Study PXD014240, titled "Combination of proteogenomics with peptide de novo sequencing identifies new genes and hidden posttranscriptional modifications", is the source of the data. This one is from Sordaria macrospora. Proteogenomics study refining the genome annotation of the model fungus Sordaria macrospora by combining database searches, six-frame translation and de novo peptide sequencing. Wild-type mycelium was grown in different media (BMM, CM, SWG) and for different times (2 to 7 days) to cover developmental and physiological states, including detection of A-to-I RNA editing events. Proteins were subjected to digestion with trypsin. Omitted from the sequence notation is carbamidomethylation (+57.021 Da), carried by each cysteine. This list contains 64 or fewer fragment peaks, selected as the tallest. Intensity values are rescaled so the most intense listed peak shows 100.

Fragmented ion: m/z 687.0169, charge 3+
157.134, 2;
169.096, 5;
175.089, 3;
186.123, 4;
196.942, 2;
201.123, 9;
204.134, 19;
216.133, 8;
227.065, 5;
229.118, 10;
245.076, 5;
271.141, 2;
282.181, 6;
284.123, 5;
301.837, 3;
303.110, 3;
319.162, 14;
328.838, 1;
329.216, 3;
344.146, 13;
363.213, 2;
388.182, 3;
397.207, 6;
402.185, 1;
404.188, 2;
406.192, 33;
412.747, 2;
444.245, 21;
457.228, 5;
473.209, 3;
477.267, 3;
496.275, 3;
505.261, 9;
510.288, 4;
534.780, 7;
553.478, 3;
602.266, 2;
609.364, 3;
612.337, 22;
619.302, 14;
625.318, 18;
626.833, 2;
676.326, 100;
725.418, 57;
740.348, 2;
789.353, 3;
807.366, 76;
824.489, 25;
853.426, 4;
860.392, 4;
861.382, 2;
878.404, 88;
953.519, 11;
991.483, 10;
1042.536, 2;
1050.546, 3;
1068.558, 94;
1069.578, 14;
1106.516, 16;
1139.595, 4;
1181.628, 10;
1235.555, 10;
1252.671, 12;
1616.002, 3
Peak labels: 676.33 y7, 1068.56 b10, 878.40 y9, 807.37 y8, 725.42 b7, 406.19 y4, 824.49 b8, 612.34 b6, 444.25 b4, 204.13 y2, 625.32 int PALVED, 1106.52 y11, 319.16 y3, 619.30 y6, 344.15 int VED, 1252.67 b12, 953.52 b9, 991.48 y10, 1235.56 y12, 1181.63 b11, 229.12 int ID, 201.12 int ID-CO, 505.26 y5, 216.13 b2, 534.78 b10++, 282.18 int PAL, 397.21 int IDPA, 245.08 int ED, 284.12 int DPA, 227.07 int ED-H2O, 169.10 int PA, 457.23 int LVED, 510.29 int PALVE, 860.39 y9-H2O, 186.12 y2-H2O, 1050.55 b10-H2O, 388.18 y4-H2O, 329.22 b3, 477.27 b9++, 789.35 y8-H2O, 303.11 int MGN, 271.14 int GNV, 861.38 y9-NH3, 404.19 y8++, 626.83 b12++, 363.21 b7++, 412.75 b8++
Best match: SKIDPALVEDIAMGNVSDGK, very high, 99%
Modified residues: none
Intensity explained: 93%
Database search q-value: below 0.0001
From protein: 3-ketoacyl-CoA thiolase (SMACR_07268, A0A8S8ZS70)
Position in protein: 68-87
Taxon: Sordaria macrospora
Order not fixed by the main ion series: S1-K2, P5-A6, G19-K20